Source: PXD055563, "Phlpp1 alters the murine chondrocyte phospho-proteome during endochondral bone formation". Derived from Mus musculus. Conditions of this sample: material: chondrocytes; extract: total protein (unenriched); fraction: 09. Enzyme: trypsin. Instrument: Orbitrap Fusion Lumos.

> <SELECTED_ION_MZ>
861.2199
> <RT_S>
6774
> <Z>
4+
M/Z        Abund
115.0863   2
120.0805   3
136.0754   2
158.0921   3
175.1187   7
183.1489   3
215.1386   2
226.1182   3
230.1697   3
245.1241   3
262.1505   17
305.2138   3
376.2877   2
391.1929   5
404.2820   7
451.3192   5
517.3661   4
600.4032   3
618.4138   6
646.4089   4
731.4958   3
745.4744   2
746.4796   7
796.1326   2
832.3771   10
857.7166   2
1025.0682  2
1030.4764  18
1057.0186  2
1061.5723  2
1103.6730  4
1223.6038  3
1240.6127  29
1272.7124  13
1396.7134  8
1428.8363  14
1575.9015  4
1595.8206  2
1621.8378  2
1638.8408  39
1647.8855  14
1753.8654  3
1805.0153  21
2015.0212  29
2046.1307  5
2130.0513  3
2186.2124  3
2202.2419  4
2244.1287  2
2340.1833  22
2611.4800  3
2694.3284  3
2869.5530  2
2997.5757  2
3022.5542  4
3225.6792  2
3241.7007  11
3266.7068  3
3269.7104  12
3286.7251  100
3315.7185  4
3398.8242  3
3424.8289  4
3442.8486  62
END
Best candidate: [TMTpro]-VLTLSERPLDFLDLERPLPTPQSEESR
Certainty: 99%
Not ruled out: none found
Modified residues: a TMTpro tag on the N-terminus; Elemental formula: C146[13C]7H250N38[15N]2O49; Intensity explained: 36%; Backbone bonds with an ion: 16 of 26; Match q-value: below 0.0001; Organism: Mus musculus
Fragment ions:
  120.0805 imm(F)
  158.0921 y1-NH3+
  175.1187 y1+
  245.1241 y2-NH3+
  262.1505 y2+
  305.2138 whole tag
  376.2877 a1+
  391.1929 y3+
  404.2820 b1+
  517.3661 b2+
  600.4032 b3-H2O+
  618.4138 b3+
  731.4958 b4+
  832.3771 y7+
  1030.4764 y9+
  1103.6730 b7+
  1240.6127 y11+
  1396.7134 y12+
  1428.8363 b10+
  1575.9015 b11+
  1638.8408 y14+
  1753.8654 y15+
  2046.1307 b15+
  2202.2419 b16+
  2694.3284 y23-NH3+